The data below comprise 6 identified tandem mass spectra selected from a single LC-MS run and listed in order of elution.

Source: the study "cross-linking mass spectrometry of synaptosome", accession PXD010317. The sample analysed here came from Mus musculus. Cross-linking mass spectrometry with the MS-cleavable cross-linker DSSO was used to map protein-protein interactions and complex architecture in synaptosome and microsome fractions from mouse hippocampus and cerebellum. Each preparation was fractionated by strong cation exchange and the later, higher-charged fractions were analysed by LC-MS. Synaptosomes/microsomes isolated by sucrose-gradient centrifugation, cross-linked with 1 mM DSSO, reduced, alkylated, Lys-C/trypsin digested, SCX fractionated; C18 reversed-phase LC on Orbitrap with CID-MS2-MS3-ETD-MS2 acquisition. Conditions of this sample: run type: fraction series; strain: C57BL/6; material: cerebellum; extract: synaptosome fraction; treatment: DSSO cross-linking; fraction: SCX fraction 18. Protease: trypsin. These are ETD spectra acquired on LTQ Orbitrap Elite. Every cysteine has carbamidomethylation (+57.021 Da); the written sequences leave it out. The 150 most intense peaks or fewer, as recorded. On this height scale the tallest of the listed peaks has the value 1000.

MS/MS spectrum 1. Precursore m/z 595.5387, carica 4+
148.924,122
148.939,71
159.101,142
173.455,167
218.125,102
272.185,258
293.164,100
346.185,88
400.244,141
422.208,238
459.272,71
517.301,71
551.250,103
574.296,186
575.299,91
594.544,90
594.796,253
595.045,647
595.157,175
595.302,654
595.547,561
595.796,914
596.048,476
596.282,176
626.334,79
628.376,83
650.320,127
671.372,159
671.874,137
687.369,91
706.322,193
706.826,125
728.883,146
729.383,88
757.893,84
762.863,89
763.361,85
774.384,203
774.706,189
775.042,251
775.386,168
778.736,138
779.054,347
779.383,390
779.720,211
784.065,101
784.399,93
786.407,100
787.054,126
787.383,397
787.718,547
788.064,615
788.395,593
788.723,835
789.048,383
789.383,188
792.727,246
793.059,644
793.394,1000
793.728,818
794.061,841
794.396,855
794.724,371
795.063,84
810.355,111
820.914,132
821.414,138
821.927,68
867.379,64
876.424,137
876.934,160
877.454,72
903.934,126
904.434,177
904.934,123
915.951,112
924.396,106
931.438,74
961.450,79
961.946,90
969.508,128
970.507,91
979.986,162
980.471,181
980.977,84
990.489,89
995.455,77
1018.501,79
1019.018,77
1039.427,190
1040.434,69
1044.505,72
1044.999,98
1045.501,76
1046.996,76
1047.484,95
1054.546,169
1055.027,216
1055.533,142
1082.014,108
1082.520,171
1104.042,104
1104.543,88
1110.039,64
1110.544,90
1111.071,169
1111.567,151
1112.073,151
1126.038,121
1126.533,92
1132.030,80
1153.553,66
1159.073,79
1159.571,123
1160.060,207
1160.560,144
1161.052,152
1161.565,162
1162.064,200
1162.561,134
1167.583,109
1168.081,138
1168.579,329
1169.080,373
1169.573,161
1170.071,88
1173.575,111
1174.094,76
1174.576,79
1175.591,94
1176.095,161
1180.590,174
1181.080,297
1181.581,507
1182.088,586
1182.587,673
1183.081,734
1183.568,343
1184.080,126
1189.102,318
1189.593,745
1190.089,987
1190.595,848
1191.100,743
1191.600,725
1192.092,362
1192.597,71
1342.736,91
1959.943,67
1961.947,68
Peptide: KM(ox)EEVCGGDKPFLAPNDLQSK (99%)
Mods: oxidation on M2; Backbone bonds with an ion: 14 of 20; Order not shown by the fragments: K1-M2, K10-F12, A14-N16, S20-K21
Annotation:
mz,ion
422.208,c3
706.322,c12^2
1039.427,c9
574.296,z5
904.434,c16^2 iso1
1082.520,c19^2 iso1
979.986,z18^2
671.372,z12^2
728.883,z13^2
671.874,z12^2 iso1
969.508,z9
650.320,c5
903.934,c16^2
706.826,c12^2 iso1
904.934,c16^2 iso2
810.355,c6
1082.014,c19^2
924.396,c8
551.250,c4
218.125,z2
786.407,z7+1
293.164,c2
1044.999,z19^2 iso1
575.299,z5 iso1
970.507,z9 iso1
1342.736,z12+1
961.946,c17^2 iso1
762.863,c13^2
729.383,z13^2 iso1
346.185,z3
763.361,c13^2 iso1
961.450,c17^2
1045.501,z19^2 iso2
1044.505,z19^2
459.272,z4
1040.434,c9 iso1
1959.943,z18+1
867.379,c7

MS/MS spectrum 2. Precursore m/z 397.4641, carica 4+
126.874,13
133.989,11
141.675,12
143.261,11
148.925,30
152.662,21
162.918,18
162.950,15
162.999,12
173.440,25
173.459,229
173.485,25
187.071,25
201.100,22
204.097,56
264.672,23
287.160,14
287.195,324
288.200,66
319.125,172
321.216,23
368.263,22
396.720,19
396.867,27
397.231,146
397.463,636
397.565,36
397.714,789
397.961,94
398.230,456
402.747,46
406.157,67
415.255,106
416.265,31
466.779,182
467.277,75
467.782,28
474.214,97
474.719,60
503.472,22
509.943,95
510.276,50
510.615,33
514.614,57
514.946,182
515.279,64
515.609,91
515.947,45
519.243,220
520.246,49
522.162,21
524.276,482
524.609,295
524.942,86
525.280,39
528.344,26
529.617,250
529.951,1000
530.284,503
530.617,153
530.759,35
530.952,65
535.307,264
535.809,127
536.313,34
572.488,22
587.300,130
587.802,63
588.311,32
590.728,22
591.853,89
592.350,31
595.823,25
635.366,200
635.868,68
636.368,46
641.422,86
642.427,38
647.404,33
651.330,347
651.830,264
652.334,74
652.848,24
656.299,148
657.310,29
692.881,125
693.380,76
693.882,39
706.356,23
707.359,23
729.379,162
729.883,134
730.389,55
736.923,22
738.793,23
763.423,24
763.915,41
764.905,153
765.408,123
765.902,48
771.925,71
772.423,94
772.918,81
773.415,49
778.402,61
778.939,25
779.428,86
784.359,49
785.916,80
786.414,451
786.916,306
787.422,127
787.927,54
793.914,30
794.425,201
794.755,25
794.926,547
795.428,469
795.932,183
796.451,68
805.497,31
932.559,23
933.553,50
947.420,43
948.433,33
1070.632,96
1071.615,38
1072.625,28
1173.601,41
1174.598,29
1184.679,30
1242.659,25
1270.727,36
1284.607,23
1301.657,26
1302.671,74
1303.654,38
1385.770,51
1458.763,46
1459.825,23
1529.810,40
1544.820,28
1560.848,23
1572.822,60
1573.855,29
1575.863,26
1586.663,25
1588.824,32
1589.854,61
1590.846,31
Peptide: DADSIHQYLLQRK (99%)
Mods: none; Backbone bonds with an ion: 11 of 12; Order not shown by the fragments: D1-A2
Annotation:
mz,ion
397.714,precursor^4 iso1
397.463,precursor^4
651.330,c11^2
287.195,z2
535.307,z8^2
651.830,c11^2 iso1
529.617,precursor^3
635.366,z10^2
466.779,z7^2
319.125,c3
729.379,c12^2
656.299,c6
729.883,c12^2 iso1
587.300,c10^2
535.809,z8^2 iso1
692.881,z11^2
415.255,z3
474.214,c8^2
397.961,precursor^4 iso2
591.853,z9^2
641.422,z5
693.380,z11^2 iso1
467.277,z7^2 iso1
652.334,c11^2 iso2
635.868,z10^2 iso1
406.157,c4
288.200,z2 iso1
587.802,c10^2 iso1
474.719,c8^2 iso1
204.097,c2
730.389,c12^2 iso2
933.553,z7+1
402.747,z6^2
636.368,z10^2 iso2
947.420,c8
1173.601,c10
693.882,z11^2 iso2
642.427,z5+1
1270.727,z10+1
536.313,z8^2 iso2
805.497,z6+1
592.350,z9^2 iso1
416.265,z3+1
793.914,precursor^2
1174.598,c10 iso1
467.782,z7^2 iso2
1301.657,c11
321.216,z5^2
264.672,z4^2
932.559,z7

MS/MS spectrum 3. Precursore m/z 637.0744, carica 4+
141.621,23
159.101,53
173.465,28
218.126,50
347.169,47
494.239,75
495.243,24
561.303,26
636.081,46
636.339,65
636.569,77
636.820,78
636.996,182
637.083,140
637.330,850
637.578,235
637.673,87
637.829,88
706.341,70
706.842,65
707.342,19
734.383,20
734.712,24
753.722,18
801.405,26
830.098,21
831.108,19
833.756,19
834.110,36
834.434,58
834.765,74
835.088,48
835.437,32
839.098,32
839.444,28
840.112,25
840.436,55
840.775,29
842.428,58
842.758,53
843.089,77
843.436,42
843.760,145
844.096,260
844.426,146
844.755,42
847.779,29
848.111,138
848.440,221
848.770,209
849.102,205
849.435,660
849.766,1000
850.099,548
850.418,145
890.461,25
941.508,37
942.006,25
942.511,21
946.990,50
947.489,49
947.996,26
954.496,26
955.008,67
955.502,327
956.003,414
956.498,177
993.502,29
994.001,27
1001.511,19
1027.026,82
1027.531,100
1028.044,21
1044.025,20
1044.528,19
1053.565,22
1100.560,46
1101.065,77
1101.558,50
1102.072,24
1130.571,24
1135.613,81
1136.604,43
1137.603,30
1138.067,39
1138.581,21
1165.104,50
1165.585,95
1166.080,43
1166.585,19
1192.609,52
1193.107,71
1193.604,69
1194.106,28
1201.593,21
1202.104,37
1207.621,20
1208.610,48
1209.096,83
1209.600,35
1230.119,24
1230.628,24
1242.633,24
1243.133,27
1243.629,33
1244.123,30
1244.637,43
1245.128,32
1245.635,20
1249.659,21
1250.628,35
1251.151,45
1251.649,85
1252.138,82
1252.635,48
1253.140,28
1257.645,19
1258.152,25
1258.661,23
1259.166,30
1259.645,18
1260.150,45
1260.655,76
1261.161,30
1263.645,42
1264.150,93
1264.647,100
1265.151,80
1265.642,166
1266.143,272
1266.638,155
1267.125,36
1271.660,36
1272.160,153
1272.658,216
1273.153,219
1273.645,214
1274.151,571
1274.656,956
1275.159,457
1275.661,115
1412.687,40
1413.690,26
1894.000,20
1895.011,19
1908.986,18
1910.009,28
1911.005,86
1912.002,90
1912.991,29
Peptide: AGQSVTIVAQYRPEEYSRFESK (99%)
Mods: none; Backbone bonds with an ion: 7 of 21; Order not shown by the fragments: A1-V5, I7-Y11, R12-R18
Annotation:
mz,ion
849.102,precursor^3
1027.531,c18^2 iso1
1027.026,c18^2
1135.613,c11
1101.065,c19^2 iso1
494.239,z4
706.341,z11^2
706.842,z11^2 iso1
1165.104,c20^2
1101.558,c19^2 iso2
218.126,z2
1208.610,c21^2
347.169,z3
1100.560,c19^2
1412.687,z11+1
993.502,z16^2
994.001,z16^2 iso1
1413.690,z11+1 iso1
561.303,c6
495.243,z4+1
1044.025,z17^2
1044.528,z17^2 iso1
707.342,z11^2 iso2

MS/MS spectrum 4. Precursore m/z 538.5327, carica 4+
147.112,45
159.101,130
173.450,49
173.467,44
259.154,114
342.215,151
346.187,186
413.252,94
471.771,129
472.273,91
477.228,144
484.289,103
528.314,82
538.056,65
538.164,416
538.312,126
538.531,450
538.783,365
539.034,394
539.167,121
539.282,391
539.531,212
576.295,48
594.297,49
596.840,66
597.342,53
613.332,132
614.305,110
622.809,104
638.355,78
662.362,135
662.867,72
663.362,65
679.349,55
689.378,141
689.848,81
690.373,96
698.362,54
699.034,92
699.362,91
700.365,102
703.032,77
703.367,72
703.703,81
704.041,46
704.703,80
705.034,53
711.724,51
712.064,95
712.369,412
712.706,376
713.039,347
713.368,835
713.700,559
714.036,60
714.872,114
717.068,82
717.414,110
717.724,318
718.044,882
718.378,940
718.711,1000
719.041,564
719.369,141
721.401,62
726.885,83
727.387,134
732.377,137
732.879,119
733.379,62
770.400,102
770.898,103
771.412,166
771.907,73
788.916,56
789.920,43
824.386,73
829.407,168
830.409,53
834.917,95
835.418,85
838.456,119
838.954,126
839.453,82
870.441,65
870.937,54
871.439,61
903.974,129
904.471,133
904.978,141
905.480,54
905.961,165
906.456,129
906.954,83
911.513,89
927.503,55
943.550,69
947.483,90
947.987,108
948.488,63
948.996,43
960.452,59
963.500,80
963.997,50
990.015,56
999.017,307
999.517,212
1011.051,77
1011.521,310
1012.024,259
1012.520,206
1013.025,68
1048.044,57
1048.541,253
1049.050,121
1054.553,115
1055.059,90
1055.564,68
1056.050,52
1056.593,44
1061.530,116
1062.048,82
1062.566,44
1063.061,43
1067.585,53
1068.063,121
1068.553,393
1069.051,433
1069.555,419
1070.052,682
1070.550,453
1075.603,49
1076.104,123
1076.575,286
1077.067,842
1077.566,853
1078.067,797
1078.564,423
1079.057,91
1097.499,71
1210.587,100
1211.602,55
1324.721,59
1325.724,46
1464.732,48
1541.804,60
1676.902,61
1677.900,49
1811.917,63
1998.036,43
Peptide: NLPAAESEMHIRPIVMSQK (99%)
Mods: none; Backbone bonds with an ion: 15 of 18; Order not shown by the fragments: N1-P3, R12-P13
Annotation:
mz,ion
538.531,precursor^4
539.034,precursor^4 iso2
539.282,precursor^4 iso3
538.783,precursor^4 iso1
1011.521,c18^2
1012.024,c18^2 iso1
1012.520,c18^2 iso2
346.187,z3
829.407,c8
905.961,z16^2
342.215,c3
477.228,z4
904.978,c16^2 iso2
689.378,z6
732.377,c13^2
662.362,z11^2
727.387,z12^2 iso1
904.471,c16^2 iso1
613.332,c6
903.974,c16^2
906.456,z16^2 iso1
471.771,z8^2
838.954,c15^2 iso1
732.879,c13^2 iso1
838.456,c15^2
259.154,z2
947.987,c17^2 iso1
484.289,c5
770.898,z13^2 iso1
770.400,z13^2
1210.587,c11
834.917,z14^2
413.252,c4
472.273,z8^2 iso1
699.362,c7-1
947.483,c17^2
835.418,z14^2 iso1
906.954,z16^2 iso2
726.885,z12^2
528.314,z9^2
839.453,c15^2 iso2
662.867,z11^2 iso1
1097.499,c10
1013.025,c18^2 iso3
596.840,z10^2
870.441,z15^2
948.488,c17^2 iso2
1811.917,z16+1
733.379,c13^2 iso2
871.439,z15^2 iso2
1324.721,z11+1
960.452,c9
788.916,c14^2
905.480,c16^2 iso3
870.937,z15^2 iso1
597.342,z10^2 iso1
830.409,c8 iso1
576.295,z5
1325.724,z11+1 iso1
147.112,y1
948.996,c17^2 iso3

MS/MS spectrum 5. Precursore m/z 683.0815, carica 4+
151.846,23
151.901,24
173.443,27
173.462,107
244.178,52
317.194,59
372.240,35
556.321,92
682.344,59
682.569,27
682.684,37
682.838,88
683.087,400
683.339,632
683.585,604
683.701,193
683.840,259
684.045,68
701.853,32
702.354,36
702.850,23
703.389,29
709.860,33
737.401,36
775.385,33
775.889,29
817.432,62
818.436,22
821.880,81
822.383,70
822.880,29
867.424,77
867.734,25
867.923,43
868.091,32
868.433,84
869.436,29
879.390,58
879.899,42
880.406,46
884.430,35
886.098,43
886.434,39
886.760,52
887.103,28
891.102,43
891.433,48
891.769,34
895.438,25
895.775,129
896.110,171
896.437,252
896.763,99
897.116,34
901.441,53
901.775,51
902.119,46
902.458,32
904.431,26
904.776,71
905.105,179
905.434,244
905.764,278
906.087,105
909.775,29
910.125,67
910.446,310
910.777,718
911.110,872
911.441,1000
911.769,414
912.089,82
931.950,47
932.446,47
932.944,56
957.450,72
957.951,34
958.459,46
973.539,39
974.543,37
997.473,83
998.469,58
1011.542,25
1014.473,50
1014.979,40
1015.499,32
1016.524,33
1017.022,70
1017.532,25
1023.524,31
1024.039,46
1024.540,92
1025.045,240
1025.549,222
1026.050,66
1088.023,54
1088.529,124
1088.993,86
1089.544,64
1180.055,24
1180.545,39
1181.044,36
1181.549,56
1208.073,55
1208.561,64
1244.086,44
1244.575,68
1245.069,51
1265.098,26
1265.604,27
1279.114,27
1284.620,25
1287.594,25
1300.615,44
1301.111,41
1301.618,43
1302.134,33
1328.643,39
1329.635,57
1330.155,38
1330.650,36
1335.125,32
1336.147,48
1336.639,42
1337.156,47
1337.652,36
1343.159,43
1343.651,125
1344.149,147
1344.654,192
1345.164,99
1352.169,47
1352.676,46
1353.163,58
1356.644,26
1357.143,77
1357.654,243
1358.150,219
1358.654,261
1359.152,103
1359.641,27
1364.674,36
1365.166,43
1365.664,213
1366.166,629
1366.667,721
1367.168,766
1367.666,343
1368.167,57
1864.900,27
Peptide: GKNEPPPMESPFQGEDRNFSPQIK (99%)
Mods: none; Backbone bonds with an ion: 15 of 23; Order not shown by the fragments: K2-N3, E4-P7, S10-P11, Q13-E15, S20-P21
Annotation:
mz,ion
911.441,precursor^3 iso3
911.110,precursor^3 iso2
910.777,precursor^3 iso1
683.339,precursor^4 iso1
683.585,precursor^4 iso2
683.087,precursor^4
910.446,precursor^3
683.840,precursor^4 iso3
1088.529,c19^2 iso1
556.321,z5
868.433,c8
997.473,c9
821.880,c15^2
867.424,z15^2
957.450,c17^2
822.383,c15^2 iso1
817.432,z7
317.194,c3
879.390,c16^2
998.469,c9 iso1
1329.635,c12 iso1
932.944,z16^2 iso2
1181.549,c11
1088.023,c19^2
244.178,z2
1014.473,c18^2
931.950,z16^2
932.446,z16^2 iso1
880.406,c16^2 iso2
958.459,c17^2 iso2
1244.086,c22^2
1300.615,c23^2
867.923,z15^2 iso1
1301.618,c23^2 iso2
886.098,z23^3
1365.166,precursor^2
879.899,c16^2 iso1
1301.111,c23^2 iso1
1014.979,c18^2 iso1
886.434,z23^3 iso1
1328.643,c12
973.539,z8
974.543,z8+1
1330.650,c12 iso2
737.401,c7
702.354,z12^2 iso1
372.240,z3
957.951,c17^2 iso1
775.385,z13^2
701.853,z12^2
775.889,z13^2 iso1
703.389,z6
869.436,c8 iso1
822.880,c15^2 iso2
1180.055,c21^2
702.850,z12^2 iso2
818.436,z7 iso1

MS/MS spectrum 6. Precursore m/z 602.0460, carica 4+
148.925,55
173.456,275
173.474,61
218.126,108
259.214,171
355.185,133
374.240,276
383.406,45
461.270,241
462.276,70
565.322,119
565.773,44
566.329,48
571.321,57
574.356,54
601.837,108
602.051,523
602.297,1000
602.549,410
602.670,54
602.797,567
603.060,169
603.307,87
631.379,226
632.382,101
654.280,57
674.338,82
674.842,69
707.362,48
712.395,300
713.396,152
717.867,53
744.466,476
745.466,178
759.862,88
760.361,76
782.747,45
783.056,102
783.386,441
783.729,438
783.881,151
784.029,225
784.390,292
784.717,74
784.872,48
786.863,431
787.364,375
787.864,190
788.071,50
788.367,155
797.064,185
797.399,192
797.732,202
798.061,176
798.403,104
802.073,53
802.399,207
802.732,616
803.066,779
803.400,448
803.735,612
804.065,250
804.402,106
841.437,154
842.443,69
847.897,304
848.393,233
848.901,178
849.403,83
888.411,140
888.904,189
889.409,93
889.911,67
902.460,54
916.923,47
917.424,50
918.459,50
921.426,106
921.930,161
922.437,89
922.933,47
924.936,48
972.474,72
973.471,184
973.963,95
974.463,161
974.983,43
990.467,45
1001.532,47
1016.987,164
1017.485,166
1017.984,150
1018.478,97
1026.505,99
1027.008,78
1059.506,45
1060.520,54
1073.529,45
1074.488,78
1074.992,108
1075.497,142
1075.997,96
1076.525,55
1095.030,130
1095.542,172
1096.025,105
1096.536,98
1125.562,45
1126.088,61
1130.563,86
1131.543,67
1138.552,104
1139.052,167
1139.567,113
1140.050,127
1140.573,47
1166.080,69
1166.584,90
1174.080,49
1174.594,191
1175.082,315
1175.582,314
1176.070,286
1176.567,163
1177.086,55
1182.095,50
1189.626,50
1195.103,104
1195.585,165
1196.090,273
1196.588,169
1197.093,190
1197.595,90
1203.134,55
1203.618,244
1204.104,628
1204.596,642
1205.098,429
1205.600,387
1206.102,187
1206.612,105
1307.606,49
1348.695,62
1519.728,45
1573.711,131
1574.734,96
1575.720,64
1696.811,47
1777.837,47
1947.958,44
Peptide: KLDSLGLCPVSCSMEFIPHSK (99%)
Mods: only the fixed ones; Backbone bonds with an ion: 15 of 20; Order not shown by the fragments: K1-L2, C8-P9, V10-C12, I17-P18
Annotation:
mz,ion
602.297,precursor^4 iso1
602.797,precursor^4 iso3
602.051,precursor^4
744.466,c7
602.549,precursor^4 iso2
847.897,c15^2
712.395,z6
374.240,c3
461.270,c4
848.393,c15^2 iso1
631.379,c6
802.399,precursor^3
973.471,z17^2
745.466,c7 iso1
848.901,c15^2 iso2
259.214,c2
1139.052,c20^2 iso1
1017.485,z18^2 iso1
1016.987,z18^2
921.930,c16^2 iso1
841.437,z7
713.396,z6+1
1017.984,z18^2 iso2
1075.497,z19^2 iso2
888.411,z15^2
355.185,z3
1095.030,c19^2
565.322,z5
218.126,z2
1074.992,z19^2 iso1
921.426,c16^2
1138.552,c20^2
632.382,c6 iso1
1026.505,c18^2
1018.478,z18^2 iso3
1075.997,z19^2 iso3
922.437,c16^2 iso2
849.403,c15^2 iso3
674.338,c12^2
1027.008,c18^2 iso1
1074.488,z19^2
972.474,z8
462.276,c4 iso1
842.443,z7+1
674.842,c12^2 iso1
1060.520,z9+1
574.356,c5
717.867,c13^2
917.424,z16^2 iso1
566.329,z5+1
922.933,c16^2 iso3
1001.532,c9
916.923,z16^2
1059.506,z9